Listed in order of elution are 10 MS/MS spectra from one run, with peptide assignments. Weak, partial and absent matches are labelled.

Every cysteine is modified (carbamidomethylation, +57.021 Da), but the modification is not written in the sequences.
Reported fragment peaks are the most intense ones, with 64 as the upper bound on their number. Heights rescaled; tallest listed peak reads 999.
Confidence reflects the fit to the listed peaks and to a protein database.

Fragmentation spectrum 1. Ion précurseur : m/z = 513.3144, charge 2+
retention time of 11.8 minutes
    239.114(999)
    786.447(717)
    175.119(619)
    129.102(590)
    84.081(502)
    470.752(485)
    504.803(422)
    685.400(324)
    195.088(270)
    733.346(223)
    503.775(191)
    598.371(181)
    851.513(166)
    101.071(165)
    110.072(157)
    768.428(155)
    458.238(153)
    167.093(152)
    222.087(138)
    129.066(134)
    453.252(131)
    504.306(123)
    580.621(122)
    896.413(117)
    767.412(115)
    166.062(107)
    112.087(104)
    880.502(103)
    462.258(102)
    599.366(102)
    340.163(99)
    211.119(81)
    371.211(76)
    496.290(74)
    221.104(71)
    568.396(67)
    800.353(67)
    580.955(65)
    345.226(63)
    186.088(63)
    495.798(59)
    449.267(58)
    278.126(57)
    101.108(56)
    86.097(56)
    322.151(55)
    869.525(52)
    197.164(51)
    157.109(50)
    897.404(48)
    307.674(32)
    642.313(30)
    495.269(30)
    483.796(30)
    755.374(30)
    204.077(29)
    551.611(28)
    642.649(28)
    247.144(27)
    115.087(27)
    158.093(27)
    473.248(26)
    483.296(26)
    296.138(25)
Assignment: KLGLRPGER
Conf.: more likely than not, 70%
Also possible: none found
Observed mass: 1024.614 Da
Ions assigned: 175.119 (y(1) +R), 458.238 (y(4) +PGE), 307.674 (y(5)++ +R), 449.267 (y(8)++ +LGL), 568.396 (b(5)), 851.513 (b(8) +PGE), 157.109 (y(1)-H2O), 158.093 (y(1)-NH3), 767.412 (y(7)-NH3), 880.502 (y(8)-NH3), 101.108 (a(1)), 504.306 (precursor-H2O++), 504.803 (precursor-NH3++), 84.081 (imm K-NH3), 86.097 (imm L/I), 112.087 (imm R-NH3)
Probably co-isolated: THTSPVQVR/2 at m/z 512.78, with 239.114 (b(2)), 340.163 (b(3)), 598.371 (y(5)), 685.400 (y(6)), 786.447 (y(7))

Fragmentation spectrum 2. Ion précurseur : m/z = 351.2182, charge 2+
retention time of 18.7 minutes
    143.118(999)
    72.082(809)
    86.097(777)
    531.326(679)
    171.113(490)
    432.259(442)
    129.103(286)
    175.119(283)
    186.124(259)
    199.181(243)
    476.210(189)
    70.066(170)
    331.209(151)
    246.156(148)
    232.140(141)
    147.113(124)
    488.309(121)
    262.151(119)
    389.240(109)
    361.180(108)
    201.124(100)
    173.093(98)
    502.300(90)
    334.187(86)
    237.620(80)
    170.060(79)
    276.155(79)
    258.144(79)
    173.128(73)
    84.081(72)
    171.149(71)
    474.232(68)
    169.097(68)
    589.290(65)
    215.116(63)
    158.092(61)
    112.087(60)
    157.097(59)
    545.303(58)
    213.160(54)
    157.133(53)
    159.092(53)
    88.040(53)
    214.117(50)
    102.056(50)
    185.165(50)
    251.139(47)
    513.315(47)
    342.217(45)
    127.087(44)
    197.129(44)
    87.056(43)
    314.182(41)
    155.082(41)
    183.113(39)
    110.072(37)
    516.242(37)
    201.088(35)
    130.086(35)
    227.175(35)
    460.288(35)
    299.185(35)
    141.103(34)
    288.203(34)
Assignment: AVVTVGR
Conf.: highly likely, 95%
Also possible: none found
Chemical formula: C30H56N10O9
Monoisotopic mass: 700.4232 Da
Matched intensity: 54%
Observed mass: 700.422 Da
Ions assigned: 175.119 (y(1) +R), 232.140 (y(2) +G), 331.209 (y(3) +V), 432.259 (y(4) +T), 531.326 (y(5) +V), 171.113 (b(2) +AV), 158.092 (y(1)-NH3), 215.116 (y(2)-NH3), 314.182 (y(3)-NH3), 513.315 (y(5)-H2O), 143.118 (a(2)), 342.217 (precursor-H2O++), 129.103 (internal-VG-CO), 157.097 (internal-VG), 173.128 (internal-VT-CO), 183.113 (internal-VT-H2O), 201.124 (internal-VT), 258.144 (internal-TVG), 72.082 (imm V), 112.087 (imm R-NH3)

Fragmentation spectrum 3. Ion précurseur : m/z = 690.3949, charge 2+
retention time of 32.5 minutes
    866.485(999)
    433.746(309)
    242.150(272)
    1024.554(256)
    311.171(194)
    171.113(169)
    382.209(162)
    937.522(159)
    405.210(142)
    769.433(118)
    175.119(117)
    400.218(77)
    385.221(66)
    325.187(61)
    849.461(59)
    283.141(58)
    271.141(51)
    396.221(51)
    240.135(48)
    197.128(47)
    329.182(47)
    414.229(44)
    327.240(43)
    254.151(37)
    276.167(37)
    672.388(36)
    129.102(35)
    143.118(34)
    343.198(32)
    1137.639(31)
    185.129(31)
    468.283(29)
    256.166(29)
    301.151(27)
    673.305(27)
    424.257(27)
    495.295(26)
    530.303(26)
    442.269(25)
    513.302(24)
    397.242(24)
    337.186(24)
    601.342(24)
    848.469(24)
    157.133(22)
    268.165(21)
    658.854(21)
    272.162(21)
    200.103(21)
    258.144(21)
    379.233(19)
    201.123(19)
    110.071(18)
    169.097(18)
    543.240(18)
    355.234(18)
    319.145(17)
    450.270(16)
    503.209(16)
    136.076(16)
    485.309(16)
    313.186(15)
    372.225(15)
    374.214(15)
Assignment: unidentified
Observed mass: 1378.775 Da
Seems to contain ions of: VAALSAPPAAGVQAR/2 at m/z 689.89, with 171.113 (b(2)), 175.119 (y(1)), 242.150 (b(3)), 355.234 (b(4)), 374.214 (y(3)), 442.269 (b(5)), 513.302 (b(6)), 530.303 (y(5)), 601.342 (y(6)), 769.433 (y(8)), 866.485 (y(9)), 937.522 (y(10)), 1024.554 (y(11)), 1137.639 (y(12))

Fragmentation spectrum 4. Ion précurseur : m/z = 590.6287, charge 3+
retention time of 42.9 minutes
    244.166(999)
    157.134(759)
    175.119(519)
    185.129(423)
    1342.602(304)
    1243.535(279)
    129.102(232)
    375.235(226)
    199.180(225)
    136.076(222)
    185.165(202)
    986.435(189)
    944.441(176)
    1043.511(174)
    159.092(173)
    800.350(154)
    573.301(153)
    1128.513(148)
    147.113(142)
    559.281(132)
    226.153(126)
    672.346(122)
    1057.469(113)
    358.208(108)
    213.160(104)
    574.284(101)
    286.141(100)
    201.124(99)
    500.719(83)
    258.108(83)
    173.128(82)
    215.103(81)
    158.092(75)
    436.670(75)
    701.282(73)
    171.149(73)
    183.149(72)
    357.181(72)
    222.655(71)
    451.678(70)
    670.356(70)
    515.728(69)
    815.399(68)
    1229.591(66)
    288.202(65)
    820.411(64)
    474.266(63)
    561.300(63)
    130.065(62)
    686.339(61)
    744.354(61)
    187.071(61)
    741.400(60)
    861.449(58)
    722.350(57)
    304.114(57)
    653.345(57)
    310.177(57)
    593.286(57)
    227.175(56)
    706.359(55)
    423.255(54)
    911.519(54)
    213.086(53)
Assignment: RCLYLNLDYPSAER
Conf.: more likely than not, 80%
Also possible: none found
Observed mass: 1768.864 Da
Ions assigned: 175.119 (y(1) +R), 559.281 (y(5)), 722.350 (y(6) +Y), 593.286 (b(4)), 706.359 (b(5) +L), 820.411 (b(6) +N), 158.092 (y(1)-NH3), 136.076 (imm Y)

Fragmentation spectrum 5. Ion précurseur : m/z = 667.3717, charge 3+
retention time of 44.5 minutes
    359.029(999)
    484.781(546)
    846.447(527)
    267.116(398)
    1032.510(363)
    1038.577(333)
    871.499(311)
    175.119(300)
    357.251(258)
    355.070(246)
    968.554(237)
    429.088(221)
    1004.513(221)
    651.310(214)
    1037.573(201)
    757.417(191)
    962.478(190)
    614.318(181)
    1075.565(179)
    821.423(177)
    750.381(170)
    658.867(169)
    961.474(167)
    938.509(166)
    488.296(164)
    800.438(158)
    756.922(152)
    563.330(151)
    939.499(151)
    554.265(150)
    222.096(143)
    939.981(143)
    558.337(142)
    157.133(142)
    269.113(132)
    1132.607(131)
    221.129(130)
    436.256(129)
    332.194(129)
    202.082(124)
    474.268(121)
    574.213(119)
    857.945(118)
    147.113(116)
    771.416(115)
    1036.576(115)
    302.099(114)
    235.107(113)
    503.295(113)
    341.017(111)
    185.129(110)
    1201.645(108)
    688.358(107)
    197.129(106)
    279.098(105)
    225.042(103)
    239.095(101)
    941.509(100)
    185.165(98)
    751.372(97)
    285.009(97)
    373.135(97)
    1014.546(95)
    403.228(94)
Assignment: not identified
Observed mass: 1999.093 Da

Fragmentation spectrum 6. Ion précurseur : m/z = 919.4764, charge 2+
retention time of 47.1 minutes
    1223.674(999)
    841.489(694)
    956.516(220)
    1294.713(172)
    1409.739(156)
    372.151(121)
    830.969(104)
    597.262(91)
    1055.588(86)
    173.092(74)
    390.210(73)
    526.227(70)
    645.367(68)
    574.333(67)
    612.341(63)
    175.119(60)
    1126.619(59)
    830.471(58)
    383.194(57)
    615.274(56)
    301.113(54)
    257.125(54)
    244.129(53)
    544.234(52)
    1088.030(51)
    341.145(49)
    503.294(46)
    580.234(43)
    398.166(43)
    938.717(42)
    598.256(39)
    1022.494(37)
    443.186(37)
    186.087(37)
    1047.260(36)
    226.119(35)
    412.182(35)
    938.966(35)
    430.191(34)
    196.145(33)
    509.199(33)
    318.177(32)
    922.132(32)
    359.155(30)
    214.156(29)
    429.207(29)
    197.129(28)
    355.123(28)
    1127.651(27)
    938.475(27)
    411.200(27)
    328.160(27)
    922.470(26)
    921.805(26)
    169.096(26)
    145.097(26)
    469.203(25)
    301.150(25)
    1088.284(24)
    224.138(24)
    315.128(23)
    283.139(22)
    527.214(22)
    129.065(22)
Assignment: no peptide assigned
Observed mass: 1836.938 Da

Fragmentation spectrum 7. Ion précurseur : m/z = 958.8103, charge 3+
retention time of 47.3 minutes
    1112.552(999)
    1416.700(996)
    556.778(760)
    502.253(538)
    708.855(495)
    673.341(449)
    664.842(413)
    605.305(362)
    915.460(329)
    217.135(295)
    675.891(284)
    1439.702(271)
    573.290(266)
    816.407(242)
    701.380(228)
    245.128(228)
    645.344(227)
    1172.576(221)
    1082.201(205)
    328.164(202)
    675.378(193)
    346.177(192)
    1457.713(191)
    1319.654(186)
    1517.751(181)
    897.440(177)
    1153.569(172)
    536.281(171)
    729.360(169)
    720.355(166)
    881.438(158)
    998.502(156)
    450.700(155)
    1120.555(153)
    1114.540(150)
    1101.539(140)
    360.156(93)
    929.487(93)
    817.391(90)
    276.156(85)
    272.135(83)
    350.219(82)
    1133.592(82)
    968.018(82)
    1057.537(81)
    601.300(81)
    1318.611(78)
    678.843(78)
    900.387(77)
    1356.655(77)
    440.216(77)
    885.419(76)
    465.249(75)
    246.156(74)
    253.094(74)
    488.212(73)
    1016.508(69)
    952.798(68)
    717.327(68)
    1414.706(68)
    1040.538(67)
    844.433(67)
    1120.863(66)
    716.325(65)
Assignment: none found
Observed mass: 2873.409 Da
Seems to contain ions of: VLHDAHPDLNPFTPFDQIDKAPEEK/3 at m/z 958.47, with 276.156 (y(2)), 350.219 (b(3)), 465.249 (b(4)), 502.253 (y(4)), 536.281 (b(5)), 573.290 (y(5)), 673.341 (b(6)), 701.380 (y(6)), 816.407 (y(7)), 885.419 (b(8)), 929.487 (y(8)), 998.502 (b(9)), 1112.552 (b(10)), 1172.576 (y(10)), 1319.654 (y(11)), 1416.700 (y(12)), 1457.713 (b(13)), 1517.751 (y(13))

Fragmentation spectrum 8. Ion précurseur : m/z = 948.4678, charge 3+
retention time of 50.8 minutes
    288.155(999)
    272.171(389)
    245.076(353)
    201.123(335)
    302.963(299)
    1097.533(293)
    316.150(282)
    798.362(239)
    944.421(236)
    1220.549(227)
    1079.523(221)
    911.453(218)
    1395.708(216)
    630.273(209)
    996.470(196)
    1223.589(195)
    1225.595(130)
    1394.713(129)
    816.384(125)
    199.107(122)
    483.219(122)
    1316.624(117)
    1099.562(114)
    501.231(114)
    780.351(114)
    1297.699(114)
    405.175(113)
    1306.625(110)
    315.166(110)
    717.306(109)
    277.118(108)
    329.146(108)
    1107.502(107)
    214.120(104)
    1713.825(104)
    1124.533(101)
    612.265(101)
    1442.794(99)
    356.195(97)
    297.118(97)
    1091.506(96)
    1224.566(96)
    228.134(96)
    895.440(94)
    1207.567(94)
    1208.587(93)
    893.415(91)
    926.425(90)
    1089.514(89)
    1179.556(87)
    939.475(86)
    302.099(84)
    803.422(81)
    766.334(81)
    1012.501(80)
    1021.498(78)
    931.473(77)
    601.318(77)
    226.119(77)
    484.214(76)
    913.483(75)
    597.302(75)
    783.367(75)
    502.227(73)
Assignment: not identified
Observed mass: 2842.382 Da

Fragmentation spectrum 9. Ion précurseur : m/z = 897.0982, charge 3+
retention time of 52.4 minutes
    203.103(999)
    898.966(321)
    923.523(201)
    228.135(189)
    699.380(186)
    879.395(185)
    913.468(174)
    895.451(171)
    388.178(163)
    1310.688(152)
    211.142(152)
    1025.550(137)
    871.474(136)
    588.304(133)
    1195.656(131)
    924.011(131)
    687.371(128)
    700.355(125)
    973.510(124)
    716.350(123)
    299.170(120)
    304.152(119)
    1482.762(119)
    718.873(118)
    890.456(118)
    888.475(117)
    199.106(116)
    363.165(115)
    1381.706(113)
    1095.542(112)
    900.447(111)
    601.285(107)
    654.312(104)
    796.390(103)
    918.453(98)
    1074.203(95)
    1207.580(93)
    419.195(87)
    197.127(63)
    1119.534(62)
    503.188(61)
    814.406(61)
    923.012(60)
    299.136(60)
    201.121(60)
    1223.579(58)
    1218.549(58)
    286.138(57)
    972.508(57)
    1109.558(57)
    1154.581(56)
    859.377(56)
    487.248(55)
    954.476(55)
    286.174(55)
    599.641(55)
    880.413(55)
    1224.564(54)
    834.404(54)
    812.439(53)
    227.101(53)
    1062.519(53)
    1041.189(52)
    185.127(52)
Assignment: STQAVGGVGGVPTSAPSNGM(+15.99)PSLGPYTPS
Conf.: highly likely, 90%
Also possible: none found
Chemical formula: C114H181N31O42S
Monoisotopic mass: 2688.2701 Da
Matched intensity: 40%
Observed mass: 2688.273 Da
Ions assigned: 203.103 (y(2) +PS), 304.152 (y(3) +T), 918.453 (y(9)), 834.404 (y(27)+++), 388.178 (b(4)), 487.248 (b(5) +V), 601.285 (b(7) +GG), 700.355 (b(8) +V), 814.406 (b(10) +GG), 913.468 (b(11) +V), 286.138 (y(3)-H2O), 716.350 (y(7)-H2O), 900.447 (y(9)-H2O), 1218.549 (y(12)-H2O), 299.136 (b(3)-H2O), 796.390 (b(10)-H2O), 895.451 (b(11)-H2O), 228.135 (internal-AVG), 299.170 (internal-QAV), 503.188 (internal-PSNGM(+15.99))

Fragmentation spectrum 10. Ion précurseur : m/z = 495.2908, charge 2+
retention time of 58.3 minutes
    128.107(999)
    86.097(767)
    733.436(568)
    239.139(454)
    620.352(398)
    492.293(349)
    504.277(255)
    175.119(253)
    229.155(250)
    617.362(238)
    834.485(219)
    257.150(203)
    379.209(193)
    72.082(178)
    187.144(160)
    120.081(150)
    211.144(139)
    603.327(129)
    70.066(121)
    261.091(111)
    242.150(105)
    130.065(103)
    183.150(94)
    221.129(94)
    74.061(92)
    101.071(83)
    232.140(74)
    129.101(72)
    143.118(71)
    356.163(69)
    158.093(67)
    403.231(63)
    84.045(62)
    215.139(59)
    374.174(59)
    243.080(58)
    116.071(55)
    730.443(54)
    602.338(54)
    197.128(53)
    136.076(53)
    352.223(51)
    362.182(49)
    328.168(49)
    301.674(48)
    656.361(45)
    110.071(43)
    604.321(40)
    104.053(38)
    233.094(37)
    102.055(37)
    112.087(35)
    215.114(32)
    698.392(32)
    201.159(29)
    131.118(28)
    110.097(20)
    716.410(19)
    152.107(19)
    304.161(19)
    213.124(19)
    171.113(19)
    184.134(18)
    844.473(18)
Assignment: none found
Observed mass: 988.567 Da

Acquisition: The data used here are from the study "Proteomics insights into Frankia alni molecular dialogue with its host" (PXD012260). Sample: Frankia alni ACN14a. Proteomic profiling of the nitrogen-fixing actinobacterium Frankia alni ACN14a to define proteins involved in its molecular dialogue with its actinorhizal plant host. Sample conditions: strain: ACN14a. The proteins were cleaved with trypsin. The instrument in this experiment was Q Exactive.